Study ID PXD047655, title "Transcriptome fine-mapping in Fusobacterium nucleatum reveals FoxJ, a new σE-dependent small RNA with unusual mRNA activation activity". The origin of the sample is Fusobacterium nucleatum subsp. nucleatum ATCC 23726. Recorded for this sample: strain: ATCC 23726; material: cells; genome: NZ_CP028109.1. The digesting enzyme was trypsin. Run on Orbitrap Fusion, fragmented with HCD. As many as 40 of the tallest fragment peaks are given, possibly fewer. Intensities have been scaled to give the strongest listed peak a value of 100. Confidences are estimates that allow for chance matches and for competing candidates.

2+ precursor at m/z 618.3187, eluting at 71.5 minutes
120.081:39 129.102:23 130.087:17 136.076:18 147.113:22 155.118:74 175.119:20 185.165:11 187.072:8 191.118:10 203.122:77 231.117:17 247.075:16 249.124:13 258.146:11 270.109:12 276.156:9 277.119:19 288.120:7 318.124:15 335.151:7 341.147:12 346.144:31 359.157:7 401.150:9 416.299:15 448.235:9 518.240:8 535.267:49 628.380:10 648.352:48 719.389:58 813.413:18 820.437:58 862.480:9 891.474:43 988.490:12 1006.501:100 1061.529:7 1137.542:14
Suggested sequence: DGELRIEFEK
Confidence: highly likely
Alternatives: none
Molecular formula: C54H86N14O19; Calculated mass: 1234.6194 Da; Precursor mass error: +2.8 ppm; Neutral mass: 1234.623 Da
Marked peaks:
immonium F	120.081
y1-H2O	129.102
y1-NH3	130.087
y1	147.113
y2-H2O	258.146
y2	276.156
b7	813.413